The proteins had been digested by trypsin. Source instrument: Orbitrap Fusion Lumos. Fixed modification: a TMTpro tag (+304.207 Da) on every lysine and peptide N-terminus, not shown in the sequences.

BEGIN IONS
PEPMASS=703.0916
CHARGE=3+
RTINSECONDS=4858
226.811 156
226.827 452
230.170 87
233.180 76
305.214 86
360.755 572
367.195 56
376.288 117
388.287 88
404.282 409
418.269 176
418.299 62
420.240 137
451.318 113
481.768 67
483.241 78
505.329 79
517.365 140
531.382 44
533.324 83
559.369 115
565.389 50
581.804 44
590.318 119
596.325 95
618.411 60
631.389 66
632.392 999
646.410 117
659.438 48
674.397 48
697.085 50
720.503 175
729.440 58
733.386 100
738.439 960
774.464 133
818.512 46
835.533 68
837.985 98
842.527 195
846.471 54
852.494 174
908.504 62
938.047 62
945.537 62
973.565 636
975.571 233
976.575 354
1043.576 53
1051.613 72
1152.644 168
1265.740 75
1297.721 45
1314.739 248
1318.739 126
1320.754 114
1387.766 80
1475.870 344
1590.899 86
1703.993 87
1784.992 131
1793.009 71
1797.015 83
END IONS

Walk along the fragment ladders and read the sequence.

Converting the precursor at m/z 703.0916 (3+) to neutral mass gives 2106.253 Da.

Reading the y ions from the C-terminus, with water plus a proton (19.018) as the start:
y1 451.318: +432.300 = K(+304.21)
y3 720.503: +269.185 = a gap consistent with L/I + R
y4 835.533: +115.030 = D
y6 1051.613: +216.080 = a gap consistent with C + L/I, or D + T, or E + S
y7 1152.644: +101.031 = T
y8 1265.740: +113.096 = L/I
y10 1475.870: +210.130 = a gap consistent with L/I + P
y11 1590.899: +115.029 = D
y12 1703.993: +113.094 = L/I
Last y -> MH+ (whole peptide): 403.27 = V with the terminal +304.21

In the b series, reading runs from the N-terminus and begins at a proton (1.007):
b1 404.282: +403.275 = V with the terminal +304.21
b2 517.365: +113.083 = L/I
b3 632.392: +115.027 = D
b4 729.440: +97.048 = P
b5 842.527: +113.087 = L/I
b 1387.766: +545.239 = unidentified residues
The whole peptide (MH+ - H2O) lies 701.48 above the last b ion, matching unidentified residues

Result: VLDPLLT<gap 216.080>D<gap 269.185>K, incomplete where a mass is shown. Read L as L or I.

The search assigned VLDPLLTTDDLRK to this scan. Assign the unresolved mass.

216.080 = TD (calculated 216.075)
269.185 = LR (calculated 269.185)
Total: 2106.255 Da calculated, 2106.253 Da from the precursor.

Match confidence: confident
Peak assignments:
632.392  b(3)
738.439  y(10)^2
360.755  y(3)^2
404.282  b(1)
1475.870  y(10)
842.527  b(5)
418.269  y(4)^2
720.503  y(3)
852.494  y(12)^2
1152.644  y(7)
517.365  b(2)
376.288  a(1)
451.318  y(1)
1703.993  y(12)
305.214  whole tag
1590.899  y(11)
1387.766  b(10)
1265.740  y(8)
1051.613  y(6)
835.533  y(4)
729.440  b(4)
697.085  prec-H2O^3
Probable second peptide in the scan: ILQDMGAEVIHLGHNR [z=3] - y(4) 483.241, b(2) 531.382, y(5) 596.325, b(3) 659.438, y(6) 733.386, b(4) 774.464, y(7) 846.471, y(8) 945.537